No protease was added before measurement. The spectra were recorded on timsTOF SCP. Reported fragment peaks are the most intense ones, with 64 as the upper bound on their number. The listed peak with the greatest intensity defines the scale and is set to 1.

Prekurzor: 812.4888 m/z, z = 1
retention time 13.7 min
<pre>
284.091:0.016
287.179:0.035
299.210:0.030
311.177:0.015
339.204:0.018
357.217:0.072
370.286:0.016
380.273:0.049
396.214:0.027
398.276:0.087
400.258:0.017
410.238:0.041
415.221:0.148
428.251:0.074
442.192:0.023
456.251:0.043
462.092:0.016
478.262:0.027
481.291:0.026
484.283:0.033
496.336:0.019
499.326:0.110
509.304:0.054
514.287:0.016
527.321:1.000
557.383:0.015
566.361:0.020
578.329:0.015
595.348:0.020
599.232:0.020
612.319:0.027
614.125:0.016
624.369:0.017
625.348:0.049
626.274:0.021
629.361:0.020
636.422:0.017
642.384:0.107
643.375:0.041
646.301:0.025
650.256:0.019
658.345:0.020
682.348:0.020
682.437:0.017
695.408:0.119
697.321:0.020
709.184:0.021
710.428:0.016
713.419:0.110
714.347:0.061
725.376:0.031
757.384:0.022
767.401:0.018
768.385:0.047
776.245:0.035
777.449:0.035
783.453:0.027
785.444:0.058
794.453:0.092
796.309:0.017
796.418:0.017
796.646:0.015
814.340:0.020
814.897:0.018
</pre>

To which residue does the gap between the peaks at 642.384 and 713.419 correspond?
A difference of 71.035 is observed; it matches alanine (A), residue mass 71.037.

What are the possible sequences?
VAKVEPAV
Assignment confidence: very high, 99%

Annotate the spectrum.
415.22 y4 | 514.29 y5 | 642.38 y6 | 713.42 y7 | 299.21 b3 | 398.28 b4 | 527.32 b5 | 624.37 b6 | 695.41 b7 | 625.35 y6-NH3 | 380.27 b4-H2O | 509.30 b5-H2O | 370.29 a4 | 499.33 a5 | 339.20 internal KVE-H2O | 357.22 internal KVE | 428.25 internal AKVE

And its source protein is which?
Ribosome-binding protein 1 (RRBP1, Q9P2E9), residues 146 to 153.

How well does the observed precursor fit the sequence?
Error +1.4 ppm vs. calculated m/z 812.4876.

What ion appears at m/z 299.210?
m/z 299.210 represents b3, namely the first 3 residues (VAK), charge 1+.